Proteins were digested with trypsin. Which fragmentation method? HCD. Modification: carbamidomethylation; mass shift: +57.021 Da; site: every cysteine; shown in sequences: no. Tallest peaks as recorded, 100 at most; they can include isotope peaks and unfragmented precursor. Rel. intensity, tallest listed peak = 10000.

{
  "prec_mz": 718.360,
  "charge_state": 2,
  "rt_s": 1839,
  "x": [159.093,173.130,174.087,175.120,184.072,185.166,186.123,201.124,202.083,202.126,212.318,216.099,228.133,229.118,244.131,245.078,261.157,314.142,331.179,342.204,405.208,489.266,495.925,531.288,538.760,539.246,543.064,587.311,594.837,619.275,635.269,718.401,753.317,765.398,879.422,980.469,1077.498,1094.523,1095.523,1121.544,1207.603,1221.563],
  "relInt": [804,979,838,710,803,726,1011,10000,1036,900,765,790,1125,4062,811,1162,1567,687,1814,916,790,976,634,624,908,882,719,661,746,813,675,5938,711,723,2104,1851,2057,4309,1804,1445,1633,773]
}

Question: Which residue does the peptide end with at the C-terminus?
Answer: Lysine (K).

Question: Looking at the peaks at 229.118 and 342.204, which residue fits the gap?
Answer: Gap 113.086: leucine or isoleucine (L/I), residue mass 113.084.

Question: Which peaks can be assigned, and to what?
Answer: y2 (261.157); y4 (489.266); y7 (879.422); y8 (980.469); y9 (1094.523); y10 (1207.603); b2 (229.118); b3 (342.204); y2-NH3 (244.131); y9-NH3 (1077.498); y9-H2O++ (538.760); y9-NH3++ (539.246); a2 (201.124); internal NT (216.099); internal IN (228.133); a2 M+1 (202.126); y9 M+1 (1095.523)

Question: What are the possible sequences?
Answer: DIINTNEFDINK
Assignment confidence: high